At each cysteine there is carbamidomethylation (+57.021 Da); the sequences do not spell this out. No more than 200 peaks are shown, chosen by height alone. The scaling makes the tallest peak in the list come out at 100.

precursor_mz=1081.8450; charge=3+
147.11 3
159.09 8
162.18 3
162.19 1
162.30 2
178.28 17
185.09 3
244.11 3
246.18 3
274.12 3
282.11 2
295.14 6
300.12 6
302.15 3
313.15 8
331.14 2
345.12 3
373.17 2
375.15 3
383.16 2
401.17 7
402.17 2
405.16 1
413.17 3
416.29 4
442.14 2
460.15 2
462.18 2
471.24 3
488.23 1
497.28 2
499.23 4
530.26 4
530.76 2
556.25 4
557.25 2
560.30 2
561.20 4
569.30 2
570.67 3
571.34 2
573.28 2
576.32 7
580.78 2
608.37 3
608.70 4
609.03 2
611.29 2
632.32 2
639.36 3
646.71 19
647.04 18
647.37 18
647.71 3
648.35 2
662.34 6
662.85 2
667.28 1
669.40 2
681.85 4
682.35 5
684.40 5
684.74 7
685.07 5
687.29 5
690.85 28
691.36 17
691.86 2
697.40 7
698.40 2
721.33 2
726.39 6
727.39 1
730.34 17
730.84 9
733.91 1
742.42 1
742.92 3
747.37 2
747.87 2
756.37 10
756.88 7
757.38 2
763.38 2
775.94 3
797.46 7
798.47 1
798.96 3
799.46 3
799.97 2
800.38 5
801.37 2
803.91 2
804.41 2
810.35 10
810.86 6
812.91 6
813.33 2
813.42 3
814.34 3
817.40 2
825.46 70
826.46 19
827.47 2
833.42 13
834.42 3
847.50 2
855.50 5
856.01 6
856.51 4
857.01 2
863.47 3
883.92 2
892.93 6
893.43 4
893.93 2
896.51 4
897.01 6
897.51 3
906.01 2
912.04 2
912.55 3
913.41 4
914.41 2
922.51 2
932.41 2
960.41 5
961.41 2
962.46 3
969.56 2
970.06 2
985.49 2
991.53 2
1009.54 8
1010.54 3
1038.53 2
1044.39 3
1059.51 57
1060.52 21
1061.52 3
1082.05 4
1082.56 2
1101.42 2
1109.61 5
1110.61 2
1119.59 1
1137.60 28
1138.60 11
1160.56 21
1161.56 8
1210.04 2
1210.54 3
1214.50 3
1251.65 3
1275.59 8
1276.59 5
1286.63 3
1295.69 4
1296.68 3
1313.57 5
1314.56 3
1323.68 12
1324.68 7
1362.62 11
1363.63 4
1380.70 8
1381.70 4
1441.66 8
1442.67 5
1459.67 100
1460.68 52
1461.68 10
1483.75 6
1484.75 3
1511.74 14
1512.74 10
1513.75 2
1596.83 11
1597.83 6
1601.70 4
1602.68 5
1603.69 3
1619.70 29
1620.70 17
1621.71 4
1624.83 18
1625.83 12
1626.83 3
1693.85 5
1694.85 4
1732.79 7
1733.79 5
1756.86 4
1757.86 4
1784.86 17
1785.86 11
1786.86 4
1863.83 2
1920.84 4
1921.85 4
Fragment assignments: 147.11 y1, 159.09 imm. W, 185.09 PS internal, 244.11 WG internal, 246.18 y2, 274.12 LC internal, 282.11 PSD-18 internal, 295.14 QPS-18 internal, 300.12 PSD internal, 302.15 GML internal, 313.15 QPS internal, 331.14 CGL internal, 345.12 CPS internal, 375.15 WGM internal, 401.17 PSDT internal, 402.17 PSDT internal iso1, 405.16 MLC internal, 413.17 PEGE internal, 416.29 y4, 460.15 CPSD internal, 462.18 GMLC internal, 488.23 WGML internal, 497.28 b5, 499.23 PSQW internal, 530.26 y10^2, 530.76 y10^2 iso1, 556.25 PSQWG internal, 557.25 PSQWG internal iso1, 560.30 b11-18^2, 569.30 b11^2, 576.32 y5, 580.78 y11^2, 662.34 b12^2, 662.85 b12^2 iso1, 669.40 a7, 681.85 b13-18^2, 682.35 b13-17^2, 687.29 PSQWGM internal, 690.85 b13^2, 691.36 b13^2 iso1, 691.86 b13^2 iso2, 697.40 b7, 698.40 b7 iso1, 721.33 y14-18^2, 730.34 y14^2, 730.84 y14^2 iso1, 747.37 b14-18^2, 747.87 b14-18^2 iso1, 756.37 b14^2, 756.88 b14^2 iso1, 757.38 b14^2 iso2, 797.46 a8, 798.47 a8 iso1, 803.91 b15-18^2, 804.41 b15-17^2, 810.35 y15^2, 810.86 y15^2 iso1, 812.91 b15^2, 813.42 b15^2 iso1, 825.46 b8, 826.46 b8 iso1, 827.47 b8 iso2, 833.42 y8, 834.42 y8 iso1, 883.92 b16-18^2, 892.93 b16^2, 893.43 b16^2 iso1, 893.93 b16^2 iso2, 922.51 b9, 932.41 y17^2, 962.46 y9, 991.53 b10-18, 1009.54 b10, 1010.54 b10 iso1, 1059.51 y10, 1060.52 y10 iso1, 1061.52 y10 iso2, 1109.61 a11, 1110.61 a11 iso1, 1119.59 b11-18, 1137.60 b11, 1138.60 b11 iso1, 1160.56 y11, 1161.56 y11 iso1, 1210.04 y22^2, 1210.54 y22^2 iso1, 1275.59 y12, 1276.59 y12 iso1, 1295.69 a12, 1296.68 a12 iso1, 1323.68 b12, 1324.68 b12 iso1, 1362.62 y13, 1363.63 y13 iso1, 1380.70 b13, 1381.70 b13 iso1, 1441.66 y14-18, 1442.67 y14-18 iso1, 1459.67 y14, 1460.68 y14 iso1, 1461.68 y14 iso2, 1483.75 a14, 1484.75 a14 iso1, 1511.74 b14, 1512.74 b14 iso1, 1513.75 b14 iso2, 1596.83 a15, 1597.83 a15 iso1, 1601.70 y15-18, 1602.68 y15-17, 1603.69 y15-17 iso1, 1619.70 y15, 1620.70 y15 iso1, 1621.71 y15 iso2, 1624.83 b15, 1625.83 b15 iso1, 1626.83 b15 iso2, 1732.79 y16, 1733.79 y16 iso1, 1756.86 a16, 1757.86 a16 iso1, 1784.86 b16, 1785.86 b16 iso1, 1786.86 b16 iso2, 1863.83 y17, 1920.84 y18, 1921.85 y18 iso1
Assignment: VSGPRSLQPSQWGMLCPSDTPEGEACGLVK (prob. 0.99)
Modifications: only the fixed ones
Chemical formula: C137H219N39O46S3
Error: -0.8 ppm
Matched intensity: 79%
Backbone bonds with an ion: 21 of 29
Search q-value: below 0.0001
Observed mass: 3242.513 Da
Residues the ladder does not order: V1-R5, S6-L7, G23-A25, G27-L28

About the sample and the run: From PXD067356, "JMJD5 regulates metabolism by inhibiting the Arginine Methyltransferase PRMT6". The study's record names Homo sapiens and Mus musculus. Experimental condition: genotype: JMJD5 catalytically dead mutant. The enzyme used for digestion was trypsin. Measured on Orbitrap Fusion Lumos (HCD).